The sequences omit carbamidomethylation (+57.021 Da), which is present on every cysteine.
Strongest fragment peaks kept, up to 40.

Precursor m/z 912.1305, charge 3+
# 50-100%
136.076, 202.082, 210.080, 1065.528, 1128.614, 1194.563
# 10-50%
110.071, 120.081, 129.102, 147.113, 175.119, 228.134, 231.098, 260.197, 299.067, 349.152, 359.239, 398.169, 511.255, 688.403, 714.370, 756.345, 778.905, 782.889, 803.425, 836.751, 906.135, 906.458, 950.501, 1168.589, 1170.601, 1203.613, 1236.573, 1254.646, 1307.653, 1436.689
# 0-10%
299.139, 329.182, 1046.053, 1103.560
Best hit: LNTAEDAKDVIKEIEDFDSLEALR
Confidence: confident, 99%
Calculated mass: 2733.3709 Da | Error: -0.4 ppm | Bond coverage: 14 of 23 | Source protein: Ran GTPase-activating protein 1 (RANGAP1, P46060) | Protein's organism: Homo sapiens | Order not shown by the fragments: L1-N2, A4-E5, A7-I11, S19-E21, A22-L23
Fragment ions:
1194.563,y10
1065.528,y9
120.081,imm F
688.403,y6
1307.653,y11
1436.689,y12
228.134,b2
803.425,y7
950.501,y8
1170.601,b11
1203.613,y21++
175.119,y1
714.370,b13++
359.239,y3
906.135,p-H2O+++
782.889,y13++
906.458,p-NH3+++
511.255,b5-H2O
1046.053,y18++
329.182,b3
1103.560,y19++

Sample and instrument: Species sampled: Homo sapiens. Proteins were digested with trypsin. Acquired with HCD fragmentation.